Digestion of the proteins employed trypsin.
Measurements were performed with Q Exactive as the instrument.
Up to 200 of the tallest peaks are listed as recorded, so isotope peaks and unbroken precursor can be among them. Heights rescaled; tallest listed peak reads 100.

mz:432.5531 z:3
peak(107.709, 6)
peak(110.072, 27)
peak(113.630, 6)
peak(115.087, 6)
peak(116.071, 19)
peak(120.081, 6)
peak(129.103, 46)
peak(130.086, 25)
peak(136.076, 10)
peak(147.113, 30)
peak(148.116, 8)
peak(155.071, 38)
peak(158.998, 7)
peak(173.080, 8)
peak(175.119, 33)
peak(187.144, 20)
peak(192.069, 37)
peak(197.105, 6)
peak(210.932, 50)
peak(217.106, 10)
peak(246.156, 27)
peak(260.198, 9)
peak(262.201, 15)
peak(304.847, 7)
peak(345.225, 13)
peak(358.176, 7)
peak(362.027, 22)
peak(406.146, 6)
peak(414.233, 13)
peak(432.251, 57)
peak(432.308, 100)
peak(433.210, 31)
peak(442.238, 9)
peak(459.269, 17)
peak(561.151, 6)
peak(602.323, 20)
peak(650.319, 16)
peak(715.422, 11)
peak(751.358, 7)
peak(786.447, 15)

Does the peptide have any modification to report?
Yes, as follows: methylation on E8.

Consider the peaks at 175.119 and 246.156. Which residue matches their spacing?
The difference is 71.037, which corresponds to alanine (A), residue mass 71.037.

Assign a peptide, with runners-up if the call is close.
NGNSHAIE[Methyl]NVAR
Estimated confidence: high
Not ruled out: none

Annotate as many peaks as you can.
m/z 175.119: y1
m/z 246.156: y2
m/z 345.225: y3
m/z 459.269: y4
m/z 602.323: y5
m/z 786.447: y7
m/z 442.238: y4-NH3
m/z 110.072: imm H

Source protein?
Glycine--tRNA ligase beta subunit (glyS, P54381), residues 303 to 314.

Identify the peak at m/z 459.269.
The peak at m/z 459.269 comes from y4, that is, the last 4 residues (NVAR), charge 1+.